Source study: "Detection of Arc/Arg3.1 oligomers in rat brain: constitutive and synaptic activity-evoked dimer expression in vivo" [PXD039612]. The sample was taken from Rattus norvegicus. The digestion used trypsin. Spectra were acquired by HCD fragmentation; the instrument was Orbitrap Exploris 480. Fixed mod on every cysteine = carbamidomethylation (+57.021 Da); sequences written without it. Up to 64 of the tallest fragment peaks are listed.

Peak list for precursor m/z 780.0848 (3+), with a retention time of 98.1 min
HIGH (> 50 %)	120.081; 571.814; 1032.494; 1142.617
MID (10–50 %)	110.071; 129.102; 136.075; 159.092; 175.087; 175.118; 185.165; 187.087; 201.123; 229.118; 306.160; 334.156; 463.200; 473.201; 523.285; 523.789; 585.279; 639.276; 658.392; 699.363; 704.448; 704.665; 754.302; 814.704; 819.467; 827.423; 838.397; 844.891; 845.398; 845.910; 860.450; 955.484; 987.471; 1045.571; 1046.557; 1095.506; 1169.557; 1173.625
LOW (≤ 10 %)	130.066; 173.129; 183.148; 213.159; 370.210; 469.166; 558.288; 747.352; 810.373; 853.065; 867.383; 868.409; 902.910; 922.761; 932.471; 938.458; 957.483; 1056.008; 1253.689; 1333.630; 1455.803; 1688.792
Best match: ISGQEAIQQLQPPEDGLFLVR [very likely]
PTMs: none
Chemical formula: C104H168N28O33
Calculated monoisotopic mass: 2337.2329 Da
Mass error: -0.1 ppm
Share of listed intensity explained: 38%
Bonds covered: 9 of 20
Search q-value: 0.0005
From protein: Megakaryocyte-associated tyrosine-protein kinase (Matk, P41243)
Protein's organism: Rattus norvegicus
Residues whose order the peaks leave open: I1-S2, G3-I7, L10-Q11, P13-E14, G16-V20
Assigned peaks:
  175.118 y1
  704.448 y6
  819.467 y7
  1045.571 y9
  523.285 y9²⁺
  1142.617 y10
  571.814 y10²⁺
  201.123 b2
  699.363 b7
  827.423 b8
  955.484 b9
  938.458 b9-NH3
  173.129 a2
  370.210 int IQQ
  120.081 immonium F
  523.789 y9²⁺ 13C
Likely interfering peptide: FWEVISDEHGIDPTGTYHGDSDLQLER, 4+, precursor 779.86. Ions: b2 334.156, b3 463.200, y7 860.450, y9 1032.494, y10 1169.557, y15 1688.792